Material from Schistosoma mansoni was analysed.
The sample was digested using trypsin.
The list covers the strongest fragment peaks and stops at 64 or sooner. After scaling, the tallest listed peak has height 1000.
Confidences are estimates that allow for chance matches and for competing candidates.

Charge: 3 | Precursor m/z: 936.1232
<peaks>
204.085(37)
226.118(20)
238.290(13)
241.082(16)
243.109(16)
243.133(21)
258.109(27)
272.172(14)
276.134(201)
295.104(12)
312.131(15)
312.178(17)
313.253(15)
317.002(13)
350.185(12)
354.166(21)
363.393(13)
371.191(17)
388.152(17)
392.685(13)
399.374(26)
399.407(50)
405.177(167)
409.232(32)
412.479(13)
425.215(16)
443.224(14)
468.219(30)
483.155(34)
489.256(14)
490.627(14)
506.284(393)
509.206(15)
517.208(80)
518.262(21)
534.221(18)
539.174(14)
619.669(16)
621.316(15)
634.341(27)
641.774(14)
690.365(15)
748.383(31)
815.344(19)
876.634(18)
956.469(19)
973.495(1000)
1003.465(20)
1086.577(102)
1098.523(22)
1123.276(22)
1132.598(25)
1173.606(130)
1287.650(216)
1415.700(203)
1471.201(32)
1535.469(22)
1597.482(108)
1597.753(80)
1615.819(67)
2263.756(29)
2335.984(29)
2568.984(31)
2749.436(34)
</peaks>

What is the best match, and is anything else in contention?
FQELESGNNATSIQNSLPQNQPPHR [99%]

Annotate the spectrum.
226.118 -> internal-PQ | 243.109 -> internal-QN | 243.133 -> internal-EL | 258.109 -> internal-QE | 276.134 -> b2 | 312.178 -> y2 | 371.191 -> internal-QEL | 388.152 -> b3-NH3 | 405.177 -> b3 | 409.232 -> y3 | 443.224 -> internal-SIQN | 468.219 -> internal-PQNQ | 489.256 -> y4-NH3 | 506.284 -> y4 | 518.262 -> b4 | 634.341 -> y5 | 748.383 -> y6 | 956.469 -> y8-NH3 | 973.495 -> y8 | 1086.577 -> y9 | 1173.606 -> y10 | 1287.650 -> y11 | 1415.700 -> y12 | 1615.819 -> y14